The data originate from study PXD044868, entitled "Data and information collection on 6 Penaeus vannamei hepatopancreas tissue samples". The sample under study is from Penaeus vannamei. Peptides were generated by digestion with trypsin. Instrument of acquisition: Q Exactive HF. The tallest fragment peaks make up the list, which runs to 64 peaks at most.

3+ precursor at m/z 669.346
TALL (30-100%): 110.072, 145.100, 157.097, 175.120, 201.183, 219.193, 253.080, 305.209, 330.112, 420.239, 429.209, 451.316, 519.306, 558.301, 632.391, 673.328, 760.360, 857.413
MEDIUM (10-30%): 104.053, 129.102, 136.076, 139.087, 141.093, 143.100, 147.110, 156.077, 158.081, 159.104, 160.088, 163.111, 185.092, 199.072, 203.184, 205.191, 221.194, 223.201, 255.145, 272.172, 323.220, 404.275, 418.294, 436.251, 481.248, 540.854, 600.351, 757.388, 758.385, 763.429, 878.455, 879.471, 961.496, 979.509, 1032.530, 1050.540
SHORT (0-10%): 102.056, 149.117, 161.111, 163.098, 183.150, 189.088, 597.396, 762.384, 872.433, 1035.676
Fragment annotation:
ion	m/z
y1	175.120
y2	272.172
y5	558.301
y6	673.328
y7	760.360
y8	857.413
y8^2	429.209
b1	420.239
b2	519.306
b3	632.391
b4	763.429
b5	878.455
b6	979.509
b7	1050.540
y2-NH3	255.145
b6-H2O	961.496
b7-H2O	1032.530
int PS-CO	157.097
int PS	185.092
immonium M	104.053
What it could be:
#1 (itraq8)-DVIMDTAVPSN(deam)TGQPR - 0.98
Modified residues: an iTRAQ 8-plex tag on the N-terminus and deamidation on N11; Molecular formula: C77[13C]7H140N23[15N]O30S; Intensity explained: 47%; Bond coverage: 13 of 15; Organism: Penaeus vannamei; Neutral mass: 2005.016 Da; Residues whose order the peaks leave open: T12-Q14